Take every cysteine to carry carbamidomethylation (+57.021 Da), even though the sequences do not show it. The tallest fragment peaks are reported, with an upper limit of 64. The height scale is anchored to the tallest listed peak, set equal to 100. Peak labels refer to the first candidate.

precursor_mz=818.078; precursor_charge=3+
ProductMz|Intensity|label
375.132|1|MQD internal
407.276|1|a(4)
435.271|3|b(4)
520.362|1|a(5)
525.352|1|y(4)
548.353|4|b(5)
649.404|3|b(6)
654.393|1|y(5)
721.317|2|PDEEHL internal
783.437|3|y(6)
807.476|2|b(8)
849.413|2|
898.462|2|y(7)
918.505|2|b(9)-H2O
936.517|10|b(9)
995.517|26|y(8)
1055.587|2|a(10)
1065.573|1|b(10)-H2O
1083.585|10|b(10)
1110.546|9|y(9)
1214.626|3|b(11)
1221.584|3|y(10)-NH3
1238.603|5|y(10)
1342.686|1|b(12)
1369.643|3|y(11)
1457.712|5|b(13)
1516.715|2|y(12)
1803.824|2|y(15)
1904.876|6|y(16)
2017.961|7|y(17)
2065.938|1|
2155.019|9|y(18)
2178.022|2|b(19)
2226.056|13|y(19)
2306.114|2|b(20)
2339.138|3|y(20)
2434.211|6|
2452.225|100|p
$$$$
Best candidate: ILAHLTGTEFMQDPDEEHLKK
Conf.: firm, 99%
Modified residues: none
Monoisotopic mass: 2451.2104 Da
Bonds covered: 18 of 20
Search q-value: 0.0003
Residues whose order the peaks leave open: G7-T8, H18-L19

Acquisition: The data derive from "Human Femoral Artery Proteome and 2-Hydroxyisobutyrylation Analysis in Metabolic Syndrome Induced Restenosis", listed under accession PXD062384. The origin of the sample is Homo sapiens. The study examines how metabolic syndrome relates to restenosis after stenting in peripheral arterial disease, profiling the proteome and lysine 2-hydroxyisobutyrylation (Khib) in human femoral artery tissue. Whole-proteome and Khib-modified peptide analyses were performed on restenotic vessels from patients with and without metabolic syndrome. Digestion protease: trypsin. Mass spectrometer used: timsTOF Pro. These are deconvoluted peaks, so an ion of higher charge, the precursor included, can appear at its 1+ m/z.